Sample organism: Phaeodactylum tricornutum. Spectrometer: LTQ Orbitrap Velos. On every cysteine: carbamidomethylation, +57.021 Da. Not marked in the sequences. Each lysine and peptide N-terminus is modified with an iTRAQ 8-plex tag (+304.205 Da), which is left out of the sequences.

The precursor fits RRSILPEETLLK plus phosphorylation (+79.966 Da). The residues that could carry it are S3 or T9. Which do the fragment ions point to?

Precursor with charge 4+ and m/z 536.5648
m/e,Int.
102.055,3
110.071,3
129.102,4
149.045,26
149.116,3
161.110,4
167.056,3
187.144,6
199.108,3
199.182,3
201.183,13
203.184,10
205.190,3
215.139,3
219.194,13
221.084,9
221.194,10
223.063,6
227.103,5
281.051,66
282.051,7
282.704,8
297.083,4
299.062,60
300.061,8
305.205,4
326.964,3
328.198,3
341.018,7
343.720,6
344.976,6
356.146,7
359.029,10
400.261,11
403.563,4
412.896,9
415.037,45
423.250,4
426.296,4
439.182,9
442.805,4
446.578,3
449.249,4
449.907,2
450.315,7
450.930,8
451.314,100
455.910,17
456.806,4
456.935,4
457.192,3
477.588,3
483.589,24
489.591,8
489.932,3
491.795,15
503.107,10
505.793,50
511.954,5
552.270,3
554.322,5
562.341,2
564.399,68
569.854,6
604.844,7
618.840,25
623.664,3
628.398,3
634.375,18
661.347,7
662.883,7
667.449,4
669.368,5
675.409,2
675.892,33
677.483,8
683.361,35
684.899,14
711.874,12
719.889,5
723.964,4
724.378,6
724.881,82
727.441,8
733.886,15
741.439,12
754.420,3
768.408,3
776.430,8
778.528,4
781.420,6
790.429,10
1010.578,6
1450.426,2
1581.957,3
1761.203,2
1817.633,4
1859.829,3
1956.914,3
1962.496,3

The evidence from b5++ at 505.793, b7++ at 618.840 and b8++ at 683.361 fits S3 and not T9. Answer: S3 (RRS[Phospho]ILPEETLLK).

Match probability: 99%
Identified fragments: [(102.055, "imm(E)"), (187.144, "int TL-CO"), (199.108, "int PE-CO"), (215.139, "int TL"), (227.103, "int PE"), (282.704, "y2++"), (343.720, "b3-H3PO4++"), (356.146, "int PEE"), (400.261, "b4-H3PO4++"), (412.896, "b7+++"), (449.249, "b4++"), (451.314, "y1"), (455.910, "b8+++"), (456.806, "b5-H3PO4++"), (457.192, "int PEET"), (489.591, "b9+++"), (489.932, "b9+++ M+1"), (505.793, "b5++"), (554.322, "b6++"), (564.399, "y2"), (569.854, "b7-H3PO4++"), (618.840, "b7++"), (634.375, "b8-H3PO4++"), (677.483, "y3"), (683.361, "b8++"), (684.899, "b9-H3PO4++"), (724.881, "b9-H2O++"), (733.886, "b9++"), (741.439, "b10-H3PO4++"), (778.528, "y4"), (781.420, "b10-H2O++"), (790.429, "b10++"), (1010.578, "b5")]